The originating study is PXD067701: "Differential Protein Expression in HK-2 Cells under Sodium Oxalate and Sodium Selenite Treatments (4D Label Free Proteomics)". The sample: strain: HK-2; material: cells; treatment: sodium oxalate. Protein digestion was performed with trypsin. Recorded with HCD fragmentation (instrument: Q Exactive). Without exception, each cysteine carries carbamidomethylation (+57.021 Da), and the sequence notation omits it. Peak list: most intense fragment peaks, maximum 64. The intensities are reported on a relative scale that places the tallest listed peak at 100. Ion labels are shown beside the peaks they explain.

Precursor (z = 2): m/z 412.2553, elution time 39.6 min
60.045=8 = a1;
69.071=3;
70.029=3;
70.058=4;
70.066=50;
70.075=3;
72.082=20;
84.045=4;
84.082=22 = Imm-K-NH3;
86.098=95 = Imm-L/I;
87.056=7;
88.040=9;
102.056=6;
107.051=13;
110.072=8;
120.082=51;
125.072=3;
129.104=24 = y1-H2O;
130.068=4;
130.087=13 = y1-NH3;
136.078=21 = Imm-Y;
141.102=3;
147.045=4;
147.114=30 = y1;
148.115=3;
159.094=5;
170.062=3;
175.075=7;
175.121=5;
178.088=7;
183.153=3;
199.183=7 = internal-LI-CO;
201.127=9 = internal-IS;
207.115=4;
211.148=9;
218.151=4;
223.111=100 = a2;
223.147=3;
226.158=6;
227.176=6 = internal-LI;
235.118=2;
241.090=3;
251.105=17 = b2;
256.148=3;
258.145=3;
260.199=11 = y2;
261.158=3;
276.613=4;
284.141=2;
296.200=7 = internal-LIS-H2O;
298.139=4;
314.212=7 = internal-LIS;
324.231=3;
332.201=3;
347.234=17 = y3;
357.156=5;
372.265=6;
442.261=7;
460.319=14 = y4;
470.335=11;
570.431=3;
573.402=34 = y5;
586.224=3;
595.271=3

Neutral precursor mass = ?
Take the m/z, subtract 1.00728, multiply what remains by 2, and you get 822.496 Da.

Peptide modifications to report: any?
None to report.

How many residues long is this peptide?
It contains 7 residues.

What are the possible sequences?
SYLISIK (prob. 0.99)

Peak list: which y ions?
y1, y2, y3, y4 and y5.

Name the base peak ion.
m/z 223.111 is identified as a2, representing the first 2 residues (SY), charge 1+, minus CO.

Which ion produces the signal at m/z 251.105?
mz=251.105; ion=b2; description=the first 2 residues (SY), charge 1+